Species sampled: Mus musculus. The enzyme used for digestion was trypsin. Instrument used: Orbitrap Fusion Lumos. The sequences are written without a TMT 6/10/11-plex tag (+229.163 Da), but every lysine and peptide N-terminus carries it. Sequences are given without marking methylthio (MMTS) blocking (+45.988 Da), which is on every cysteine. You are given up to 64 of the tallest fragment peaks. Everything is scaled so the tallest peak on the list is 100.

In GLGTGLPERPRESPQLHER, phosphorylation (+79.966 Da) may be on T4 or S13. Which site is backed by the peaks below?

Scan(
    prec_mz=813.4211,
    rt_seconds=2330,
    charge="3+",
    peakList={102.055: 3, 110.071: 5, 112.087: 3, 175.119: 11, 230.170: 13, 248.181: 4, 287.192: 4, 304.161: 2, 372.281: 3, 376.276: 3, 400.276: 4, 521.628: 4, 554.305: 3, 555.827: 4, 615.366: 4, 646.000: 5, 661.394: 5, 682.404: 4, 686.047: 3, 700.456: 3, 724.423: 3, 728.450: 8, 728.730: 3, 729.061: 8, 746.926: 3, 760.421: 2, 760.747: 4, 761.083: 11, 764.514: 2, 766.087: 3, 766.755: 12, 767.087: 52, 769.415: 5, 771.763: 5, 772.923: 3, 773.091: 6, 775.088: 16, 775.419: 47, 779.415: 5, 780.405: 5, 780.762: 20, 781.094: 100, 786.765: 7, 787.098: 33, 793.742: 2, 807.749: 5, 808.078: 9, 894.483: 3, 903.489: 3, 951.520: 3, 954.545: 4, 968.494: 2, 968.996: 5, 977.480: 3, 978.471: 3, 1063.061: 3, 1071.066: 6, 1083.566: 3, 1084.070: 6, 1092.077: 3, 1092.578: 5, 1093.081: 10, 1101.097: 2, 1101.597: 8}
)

Result: site S13, GLGTGLPERPRES(+79.97)PQLHER. The signal assigned to b5 at 615.366, b11^2 at 682.404 and b6 at 728.450 is compatible with S13 and not with T4.

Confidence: near certain, 99%
Peak annotations: 780.762 is p-H3PO4^3 | 230.170 is cleaved tag | 175.119 is y1 | 808.078 is p-NH3^3 isotope | 728.450 is b6 | 779.415 is y6 | 807.749 is p-NH3^3 | 110.071 is Imm-H | 615.366 is b5 | 682.404 is b11^2 | 555.827 is b9^2 | 287.192 is b1 | 400.276 is b2 | 954.545 is b8 | 746.926 is b12^2 | 700.456 is a6 | 977.480 is y8-H3PO4 | 554.305 is y4 | 372.281 is a2 | 102.055 is Imm-E | 112.087 is Imm-R-NH3 | 304.161 is y2